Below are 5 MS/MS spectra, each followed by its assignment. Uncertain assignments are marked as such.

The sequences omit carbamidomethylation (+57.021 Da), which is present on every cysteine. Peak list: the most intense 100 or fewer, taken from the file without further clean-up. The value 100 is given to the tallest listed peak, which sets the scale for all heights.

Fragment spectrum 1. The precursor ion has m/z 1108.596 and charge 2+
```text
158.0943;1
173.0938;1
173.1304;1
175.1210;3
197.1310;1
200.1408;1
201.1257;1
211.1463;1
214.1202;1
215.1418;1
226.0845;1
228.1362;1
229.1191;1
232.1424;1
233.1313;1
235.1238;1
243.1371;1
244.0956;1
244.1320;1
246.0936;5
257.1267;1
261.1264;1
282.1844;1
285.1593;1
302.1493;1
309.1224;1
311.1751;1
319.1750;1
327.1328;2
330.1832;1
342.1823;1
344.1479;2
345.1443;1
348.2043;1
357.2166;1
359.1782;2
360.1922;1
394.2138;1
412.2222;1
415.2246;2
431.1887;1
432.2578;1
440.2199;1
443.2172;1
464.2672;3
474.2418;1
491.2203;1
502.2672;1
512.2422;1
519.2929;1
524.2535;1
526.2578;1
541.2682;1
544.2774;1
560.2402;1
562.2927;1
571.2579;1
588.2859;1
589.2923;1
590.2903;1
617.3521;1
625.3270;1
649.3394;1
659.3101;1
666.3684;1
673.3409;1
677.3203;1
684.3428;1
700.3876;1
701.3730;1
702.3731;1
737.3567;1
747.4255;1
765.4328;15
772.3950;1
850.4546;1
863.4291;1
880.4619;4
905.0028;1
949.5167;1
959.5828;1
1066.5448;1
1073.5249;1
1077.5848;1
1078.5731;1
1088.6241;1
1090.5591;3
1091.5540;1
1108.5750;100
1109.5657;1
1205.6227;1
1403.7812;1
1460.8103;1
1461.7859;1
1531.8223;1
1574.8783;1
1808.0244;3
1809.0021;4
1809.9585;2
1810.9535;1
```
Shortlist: no confident match
Measured neutral mass: 2215.177 Da

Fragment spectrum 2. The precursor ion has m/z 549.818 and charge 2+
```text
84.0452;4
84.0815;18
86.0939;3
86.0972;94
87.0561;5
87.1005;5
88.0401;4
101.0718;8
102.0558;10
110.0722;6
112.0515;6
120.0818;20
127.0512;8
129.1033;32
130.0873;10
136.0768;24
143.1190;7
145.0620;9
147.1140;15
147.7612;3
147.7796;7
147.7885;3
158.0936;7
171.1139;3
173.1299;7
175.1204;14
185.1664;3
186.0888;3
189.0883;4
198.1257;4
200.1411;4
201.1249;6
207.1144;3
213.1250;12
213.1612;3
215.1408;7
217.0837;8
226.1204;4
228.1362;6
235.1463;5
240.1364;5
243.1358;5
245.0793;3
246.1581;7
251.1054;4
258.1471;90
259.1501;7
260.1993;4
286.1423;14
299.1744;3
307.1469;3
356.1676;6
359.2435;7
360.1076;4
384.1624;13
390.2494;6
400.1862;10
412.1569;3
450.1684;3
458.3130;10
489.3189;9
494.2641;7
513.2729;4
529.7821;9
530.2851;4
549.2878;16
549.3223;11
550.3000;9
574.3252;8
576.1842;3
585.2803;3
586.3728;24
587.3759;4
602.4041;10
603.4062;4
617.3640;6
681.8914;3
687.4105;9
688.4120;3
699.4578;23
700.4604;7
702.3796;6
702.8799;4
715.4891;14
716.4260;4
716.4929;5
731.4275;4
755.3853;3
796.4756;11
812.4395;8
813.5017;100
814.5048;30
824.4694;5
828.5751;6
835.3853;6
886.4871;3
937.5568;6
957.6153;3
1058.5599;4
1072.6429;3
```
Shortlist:
  [Acetyl]-KN[Deamidated]NILANIR, good
Share of listed intensity explained: 49%
Measured neutral mass: 1097.621 Da
Assignments:
* 84.0815 = immonium K-NH3
* 86.0972 = immonium L/I
* 87.0561 = immonium N
* 87.1005 = immonium L/I iso1
* 143.1190 = a1
* 158.0936 = y1-NH3
* 171.1139 = b1
* 175.1204 = y1
* 186.0888 = AN internal
* 200.1411 = NI-CO internal
* 228.1362 = NI internal
* 258.1471 = a2
* 259.1501 = a2 iso1
* 286.1423 = b2
* 299.1744 = LAN internal
* 400.1862 = b3
* 513.2729 = b4
* 586.3728 = y5
* 587.3759 = y5 iso1
* 699.4578 = y6
* 700.4604 = y6 iso1
* 796.4756 = y7-NH3
* 813.5017 = y7
* 814.5048 = y7 iso1

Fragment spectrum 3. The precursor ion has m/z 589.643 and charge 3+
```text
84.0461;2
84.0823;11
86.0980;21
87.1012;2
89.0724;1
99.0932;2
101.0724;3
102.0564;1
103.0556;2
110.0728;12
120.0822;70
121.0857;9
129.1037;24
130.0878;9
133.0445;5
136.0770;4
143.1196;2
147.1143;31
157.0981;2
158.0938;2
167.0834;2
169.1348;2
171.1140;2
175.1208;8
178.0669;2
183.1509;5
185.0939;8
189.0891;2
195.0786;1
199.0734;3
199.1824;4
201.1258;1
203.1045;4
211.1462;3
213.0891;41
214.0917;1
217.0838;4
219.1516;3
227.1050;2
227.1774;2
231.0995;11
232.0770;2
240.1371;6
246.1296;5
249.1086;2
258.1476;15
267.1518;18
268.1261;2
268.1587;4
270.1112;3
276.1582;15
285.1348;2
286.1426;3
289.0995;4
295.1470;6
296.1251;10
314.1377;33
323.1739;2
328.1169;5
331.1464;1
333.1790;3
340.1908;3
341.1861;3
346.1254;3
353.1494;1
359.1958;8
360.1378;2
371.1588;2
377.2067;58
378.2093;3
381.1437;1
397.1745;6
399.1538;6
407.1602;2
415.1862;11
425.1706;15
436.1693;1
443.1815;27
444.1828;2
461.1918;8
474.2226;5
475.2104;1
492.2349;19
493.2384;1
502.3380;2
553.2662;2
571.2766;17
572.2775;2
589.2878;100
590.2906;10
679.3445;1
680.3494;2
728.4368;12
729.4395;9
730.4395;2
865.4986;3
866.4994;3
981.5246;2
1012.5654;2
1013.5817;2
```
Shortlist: unidentified
Measured neutral mass: 1765.907 Da

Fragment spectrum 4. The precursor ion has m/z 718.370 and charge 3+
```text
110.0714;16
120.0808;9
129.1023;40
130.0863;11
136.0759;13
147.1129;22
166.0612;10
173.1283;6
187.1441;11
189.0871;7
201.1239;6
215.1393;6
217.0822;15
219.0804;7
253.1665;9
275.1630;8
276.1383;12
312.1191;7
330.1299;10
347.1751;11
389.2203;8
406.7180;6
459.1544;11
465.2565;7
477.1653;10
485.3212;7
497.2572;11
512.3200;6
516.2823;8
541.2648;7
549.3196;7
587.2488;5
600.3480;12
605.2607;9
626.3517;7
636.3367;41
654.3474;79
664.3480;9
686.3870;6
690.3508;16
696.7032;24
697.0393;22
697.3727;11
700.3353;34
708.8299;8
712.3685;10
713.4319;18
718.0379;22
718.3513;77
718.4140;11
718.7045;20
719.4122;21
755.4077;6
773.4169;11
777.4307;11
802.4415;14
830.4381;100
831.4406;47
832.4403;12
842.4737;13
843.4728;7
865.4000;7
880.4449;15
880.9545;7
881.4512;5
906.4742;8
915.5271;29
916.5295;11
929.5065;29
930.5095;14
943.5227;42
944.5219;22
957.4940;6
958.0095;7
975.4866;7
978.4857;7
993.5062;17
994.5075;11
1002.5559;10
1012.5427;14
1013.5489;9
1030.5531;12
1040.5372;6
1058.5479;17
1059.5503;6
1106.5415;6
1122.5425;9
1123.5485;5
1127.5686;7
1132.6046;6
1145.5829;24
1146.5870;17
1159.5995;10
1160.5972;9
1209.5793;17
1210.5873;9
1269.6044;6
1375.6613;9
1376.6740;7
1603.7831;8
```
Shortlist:
  IRIESSSGLSESEIDRM[Oxidation]VK at M+1, firm
Share of listed intensity explained: 62%
Measured neutral mass: 2152.088 Da (M+1 peak)
Assignments:
* 129.1023 = y1-H2O
* 130.0863 = y1-NH3
* 147.1129 = y1
* 253.1665 = b2-NH3
* 275.1630 = y4^2+
* 389.2203 = y6^2+
* 406.7180 = b8-H2O^2+
* 465.2565 = y8-CH4SO^2+
* 485.3212 = y4-CH4SO
* 497.2572 = y8^2+
* 512.3200 = b4
* 549.3196 = y4
* 600.3480 = y5-CH4SO
* 664.3480 = y5
* 686.3870 = b6
* 690.3508 = y12^2+
* 696.7032 = precursor-CH4SO^3+
* 697.0393 = precursor-CH4SO^3+ iso1
* 697.3727 = precursor-CH4SO^3+ iso2
* 712.3685 = precursor-NH3^3+
* 713.4319 = y6-CH4SO
* 718.0379 = precursor^3+
* 755.4077 = b7-H2O
* 773.4169 = b7
* 777.4307 = y6
* 802.4415 = a8
* 830.4381 = b8
* 831.4406 = b8 iso1
* 832.4403 = b8 iso2
* 842.4737 = y7-CH4SO
* 843.4728 = y7-CH4SO iso1
* 880.4449 = b16^2+
* 880.9545 = b16^2+ iso1
* 881.4512 = b16^2+ iso2
* 906.4742 = y7
* 915.5271 = a9
* 916.5295 = a9 iso1
* 929.5065 = y8-CH4SO
* 930.5095 = y8-CH4SO iso1
* 943.5227 = b9
* 944.5219 = b9 iso1
* 975.4866 = y8-H2O
* 993.5062 = y8
* 994.5075 = y8 iso1
* 1002.5559 = a10
* 1012.5427 = b10-H2O
* 1013.5489 = b10-H2O iso1
* 1030.5531 = b10
* 1058.5479 = y9-CH4SO
* 1059.5503 = y9-CH4SO iso1
* 1122.5425 = y9
* 1123.5485 = y9 iso1
* 1145.5829 = y10-CH4SO
* 1146.5870 = y10-CH4SO iso1
* 1159.5995 = b11
* 1160.5972 = b11 iso1
* 1209.5793 = y10
* 1210.5873 = y10 iso1
* 1375.6613 = b13
* 1376.6740 = b13 iso1
* 1603.7831 = b15

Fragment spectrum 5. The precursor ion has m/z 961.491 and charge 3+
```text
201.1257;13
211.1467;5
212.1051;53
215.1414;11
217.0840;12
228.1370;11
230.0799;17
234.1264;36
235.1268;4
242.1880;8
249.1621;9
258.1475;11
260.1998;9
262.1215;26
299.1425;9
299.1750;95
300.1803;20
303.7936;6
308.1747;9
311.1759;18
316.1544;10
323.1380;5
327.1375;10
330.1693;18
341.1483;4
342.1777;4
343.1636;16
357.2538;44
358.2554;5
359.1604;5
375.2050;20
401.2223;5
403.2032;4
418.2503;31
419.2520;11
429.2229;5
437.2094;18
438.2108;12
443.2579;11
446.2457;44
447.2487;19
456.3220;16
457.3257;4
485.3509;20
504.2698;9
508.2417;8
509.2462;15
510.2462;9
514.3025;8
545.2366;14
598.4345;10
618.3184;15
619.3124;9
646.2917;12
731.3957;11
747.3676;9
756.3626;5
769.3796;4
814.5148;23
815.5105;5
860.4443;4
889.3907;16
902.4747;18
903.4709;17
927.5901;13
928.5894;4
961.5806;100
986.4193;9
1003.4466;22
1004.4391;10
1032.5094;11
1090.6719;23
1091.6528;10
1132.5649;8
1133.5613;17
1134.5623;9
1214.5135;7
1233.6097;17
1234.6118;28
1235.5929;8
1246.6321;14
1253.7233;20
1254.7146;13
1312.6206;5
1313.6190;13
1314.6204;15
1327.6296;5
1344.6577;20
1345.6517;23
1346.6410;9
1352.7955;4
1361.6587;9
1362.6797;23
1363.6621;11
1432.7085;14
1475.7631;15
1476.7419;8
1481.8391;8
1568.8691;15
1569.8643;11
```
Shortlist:
  N[Deamidated]DKWTGWNPNVSEVYYLSELKPIK at M+1, good
  N[Deamidated]DKWTGWNPN[Deamidated]VSEVYYLSELKPIK, speculative
Share of listed intensity explained: 28%
Measured neutral mass: 2881.451 Da (M+1 peak)
Assignments, assuming the first:
* 242.1880 = y2-H2O
* 260.1998 = y2
* 311.1759 = PNV internal
* 316.1544 = VSE internal
* 330.1693 = LSE internal
* 341.1483 = b3-H2O
* 357.2538 = y3
* 358.2554 = y3 iso1
* 359.1604 = b3
* 443.2579 = LSEL internal
* 485.3509 = y4
* 545.2366 = b4
* 598.4345 = y5
* 646.2917 = b5
* 814.5148 = y7
* 815.5105 = y7 iso1
* 889.3907 = b7
* 927.5901 = y8
* 928.5894 = y8 iso1
* 986.4193 = b8-NH3
* 1003.4466 = b8
* 1004.4391 = b8 iso1
* 1090.6719 = y9
* 1214.5135 = b10
* 1253.7233 = y10
* 1254.7146 = y10 iso1
* 1313.6190 = b11
* 1314.6204 = b11 iso1
* 1352.7955 = y11
* 1481.8391 = y12
* 1568.8691 = y13
* 1569.8643 = y13 iso1

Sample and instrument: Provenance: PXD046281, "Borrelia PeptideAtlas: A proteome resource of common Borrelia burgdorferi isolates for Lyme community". Sample origin: Borreliella burgdorferi.